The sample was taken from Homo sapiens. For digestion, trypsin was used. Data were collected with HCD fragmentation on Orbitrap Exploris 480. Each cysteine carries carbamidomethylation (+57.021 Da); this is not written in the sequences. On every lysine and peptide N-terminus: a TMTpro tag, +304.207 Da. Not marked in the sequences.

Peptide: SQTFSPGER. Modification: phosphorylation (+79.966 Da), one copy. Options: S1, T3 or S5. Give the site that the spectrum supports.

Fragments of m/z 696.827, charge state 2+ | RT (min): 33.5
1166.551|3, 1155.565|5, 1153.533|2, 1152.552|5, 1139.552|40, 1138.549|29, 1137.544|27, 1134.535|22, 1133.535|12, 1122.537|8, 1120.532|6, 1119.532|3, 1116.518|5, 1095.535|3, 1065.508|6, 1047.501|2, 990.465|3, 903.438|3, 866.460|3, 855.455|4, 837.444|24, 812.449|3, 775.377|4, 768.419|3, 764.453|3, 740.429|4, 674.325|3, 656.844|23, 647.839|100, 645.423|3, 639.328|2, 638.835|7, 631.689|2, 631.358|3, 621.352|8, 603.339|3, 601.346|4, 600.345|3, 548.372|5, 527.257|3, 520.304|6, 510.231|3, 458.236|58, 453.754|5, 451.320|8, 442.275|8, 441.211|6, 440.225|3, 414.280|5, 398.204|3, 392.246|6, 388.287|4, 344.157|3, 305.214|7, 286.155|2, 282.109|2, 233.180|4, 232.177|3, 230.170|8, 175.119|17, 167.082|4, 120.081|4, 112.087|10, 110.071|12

Agreement with b3 at 621.352 and b4 at 768.419 is found for S5 but not for T3. For b1 at 392.246, b2 at 520.304 and b3 at 621.352, S5 gives a match and placement on S1 gives none. S5 is the site: SQTFS(+79.97)PGER.

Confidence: 99%
Annotation: y1 = 175.12; y4 = 458.24; b1 = 392.25; b2 = 520.30; b3 = 621.35; b4 = 768.42; y3-NH3 = 344.16; y4-H2O = 440.23; y4-NH3 = 441.21; y5-H3PO4 = 527.26; y6-H3PO4 = 674.33; y7-H3PO4 = 775.38; y8-H3PO4 = 903.44; b3-H2O = 603.34; b5-H3PO4 = 837.44; a4 = 740.43; precursor-H3PO4++ = 647.84; R-NH3 immonium = 112.09; F immonium = 120.08; tag ion = 305.21